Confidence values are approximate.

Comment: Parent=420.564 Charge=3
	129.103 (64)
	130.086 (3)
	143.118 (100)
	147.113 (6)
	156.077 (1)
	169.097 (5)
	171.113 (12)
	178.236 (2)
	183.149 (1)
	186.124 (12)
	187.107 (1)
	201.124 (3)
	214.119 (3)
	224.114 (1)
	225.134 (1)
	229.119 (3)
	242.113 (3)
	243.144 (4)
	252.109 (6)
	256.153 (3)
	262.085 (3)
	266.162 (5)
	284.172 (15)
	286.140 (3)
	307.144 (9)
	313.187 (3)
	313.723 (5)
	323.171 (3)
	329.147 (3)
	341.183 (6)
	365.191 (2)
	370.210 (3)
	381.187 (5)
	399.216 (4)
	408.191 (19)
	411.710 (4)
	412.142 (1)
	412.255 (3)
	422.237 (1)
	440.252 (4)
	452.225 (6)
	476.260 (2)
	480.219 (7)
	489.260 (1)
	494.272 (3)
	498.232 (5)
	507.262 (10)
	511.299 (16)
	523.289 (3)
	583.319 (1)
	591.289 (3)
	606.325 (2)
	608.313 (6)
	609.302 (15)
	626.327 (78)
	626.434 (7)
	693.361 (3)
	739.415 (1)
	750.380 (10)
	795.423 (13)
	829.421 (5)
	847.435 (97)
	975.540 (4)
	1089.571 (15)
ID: GIGGKPGSVVTC(+57.02)K [confident]
PTMs: carbamidomethylation on C12
Elemental formula: C53H94N16O17S
Monoisotopic mass: 1258.6704 Da
Explained intensity: 62%
Bonds covered: 10 of 12
Protein's organism: Trichoplusia ni
Residues whose order the peaks leave open: G1-I2
Explained peaks:
	129.103 (64) = y(1)-H2O
	130.086 (3) = y(1)-NH3
	143.118 (100) = a(2)
	147.113 (6) = y(1)
	156.077 (1) = n/a
	169.097 (5) = SV-H2O internal
	171.113 (12) = b(2)
	178.236 (2) = n/a
	183.149 (1) = n/a
	186.124 (12) = GK internal
	187.107 (1) = SV internal
	201.124 (3) = VT internal
	214.119 (3) = n/a
	224.114 (1) = n/a
	225.134 (1) = n/a
	229.119 (3) = n/a
	242.113 (3) = PGS internal
	243.144 (4) = GGK internal
	252.109 (6) = n/a
	256.153 (3) = n/a
	262.085 (3) = TC(+57.02) internal
	266.162 (5) = n/a
	284.172 (15) = n/a
	286.140 (3) = n/a
	307.144 (9) = y(2)
	313.187 (3) = n/a
	313.723 (5) = n/a
	323.171 (3) = n/a
	329.147 (3) = n/a
	341.183 (6) = PGSV internal
	365.191 (2) = n/a
	370.210 (3) = KPGS internal
	381.187 (5) = n/a
	399.216 (4) = n/a
	408.191 (19) = y(3)
	411.710 (4) = n/a
	412.142 (1) = n/a
	412.255 (3) = n/a
	422.237 (1) = n/a
	440.252 (4) = PGSVV internal
	452.225 (6) = n/a
	476.260 (2) = n/a
	480.219 (7) = n/a
	489.260 (1) = n/a
	494.272 (3) = n/a
	498.232 (5) = n/a
	507.262 (10) = y(4)
	511.299 (16) = n/a
	523.289 (3) = n/a
	583.319 (1) = n/a
	591.289 (3) = n/a
	606.325 (2) = y(5)
	608.313 (6) = n/a
	609.302 (15) = n/a
	626.327 (78) = n/a
	626.434 (7) = n/a
	693.361 (3) = y(6)
	739.415 (1) = n/a
	750.380 (10) = y(7)
	795.423 (13) = n/a
	829.421 (5) = y(8)-H2O
	847.435 (97) = y(8)
	975.540 (4) = y(9)
	1089.571 (15) = y(11)

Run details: The study covers Spodoptera frugiperda and Trichoplusia ni. Experimental condition: strain: High Five; material: cells; extract: tryptic peptides, high pH reversed-phase prefractionated; method: MaxQuant Andromeda peak list, HCD FTMS. Proteins were proteolysed with trypsin. Peaks come from MaxQuant's processed lists, in which most multiply charged fragments are given as 1+.